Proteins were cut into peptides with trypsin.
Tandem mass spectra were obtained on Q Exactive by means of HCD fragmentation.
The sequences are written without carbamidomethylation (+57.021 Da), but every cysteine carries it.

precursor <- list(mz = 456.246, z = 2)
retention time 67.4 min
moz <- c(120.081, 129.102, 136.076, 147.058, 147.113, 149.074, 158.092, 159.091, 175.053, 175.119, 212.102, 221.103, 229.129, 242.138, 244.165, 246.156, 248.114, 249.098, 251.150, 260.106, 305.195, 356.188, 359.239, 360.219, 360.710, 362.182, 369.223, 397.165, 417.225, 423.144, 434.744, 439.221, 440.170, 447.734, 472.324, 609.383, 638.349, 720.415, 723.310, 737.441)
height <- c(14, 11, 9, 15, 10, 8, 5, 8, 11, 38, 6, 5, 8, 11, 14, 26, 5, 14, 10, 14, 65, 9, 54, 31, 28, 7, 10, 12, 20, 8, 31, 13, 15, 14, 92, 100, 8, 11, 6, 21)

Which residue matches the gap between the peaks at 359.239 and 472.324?
The residue mass of leucine or isoleucine (L/I) is 113.084, which matches the gap of 113.085.

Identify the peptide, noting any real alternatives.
{"(+43.01)-MQHLIAR": 0.90}

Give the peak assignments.
147.058 a(1); 158.092 y(1)-NH3; 175.053 b(1); 175.119 y(1); 229.129 y(2)-NH3; 246.156 y(2); 251.150 int. HL; 305.195 y(5)^2; 359.239 y(3); 360.710 y(6)-NH3^2; 369.223 y(6)^2; 423.144 b(3)-NH3; 440.170 b(3); 447.734 precursor-NH3^2; 472.324 y(4); 609.383 y(5); 720.415 y(6)-NH3; 737.441 y(6)

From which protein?
Pyruvate kinase PKM (PKM, P14618), residues 377 to 383.